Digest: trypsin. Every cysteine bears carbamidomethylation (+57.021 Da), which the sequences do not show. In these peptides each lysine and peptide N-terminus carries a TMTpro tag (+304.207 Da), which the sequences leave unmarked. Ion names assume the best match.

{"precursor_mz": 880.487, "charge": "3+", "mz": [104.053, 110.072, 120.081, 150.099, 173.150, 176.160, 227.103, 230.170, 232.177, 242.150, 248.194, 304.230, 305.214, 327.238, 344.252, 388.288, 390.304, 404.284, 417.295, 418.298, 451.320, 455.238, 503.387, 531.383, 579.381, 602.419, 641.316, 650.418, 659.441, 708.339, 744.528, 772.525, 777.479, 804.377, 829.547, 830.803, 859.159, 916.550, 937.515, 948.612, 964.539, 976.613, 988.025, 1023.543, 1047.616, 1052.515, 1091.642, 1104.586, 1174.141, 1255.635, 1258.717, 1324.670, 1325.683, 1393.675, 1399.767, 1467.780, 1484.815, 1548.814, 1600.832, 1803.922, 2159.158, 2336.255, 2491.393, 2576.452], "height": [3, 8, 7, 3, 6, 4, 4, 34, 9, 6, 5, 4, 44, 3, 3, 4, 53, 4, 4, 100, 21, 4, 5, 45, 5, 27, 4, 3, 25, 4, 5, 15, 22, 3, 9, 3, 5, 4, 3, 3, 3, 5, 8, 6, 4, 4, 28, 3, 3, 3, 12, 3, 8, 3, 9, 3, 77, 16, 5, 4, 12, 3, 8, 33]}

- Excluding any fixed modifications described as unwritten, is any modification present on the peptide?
  Yes (oxidation on M11).

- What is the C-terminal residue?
  Lysine, K.

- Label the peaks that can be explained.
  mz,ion
451.320,y1 +K
579.381,y2 +Q
777.479,y4 +PT
1047.616,y6 +NR
1548.814,y10
418.298,b1 +I
531.383,b2 +L
602.419,b3 +A
659.441,b4 +G
772.525,b5 +L
829.547,b6 +G
976.613,b7 +F
1091.642,b8 +D
916.550,y5-NH3
1258.717,y8-CH4SO
1484.815,y10-CH4SO
1803.922,y13-CH4SO
390.304,a1
503.387,a2
744.528,a5
859.159,precursor-CH4SO 3+
227.103,internal-PE
242.150,internal-LAG
104.053,imm(M)
120.081,imm(F)
305.214,cleaved tag

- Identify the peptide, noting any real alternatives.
  ILAGLGFDPEM[Oxidation]QNRPTQK
Confidence: 99%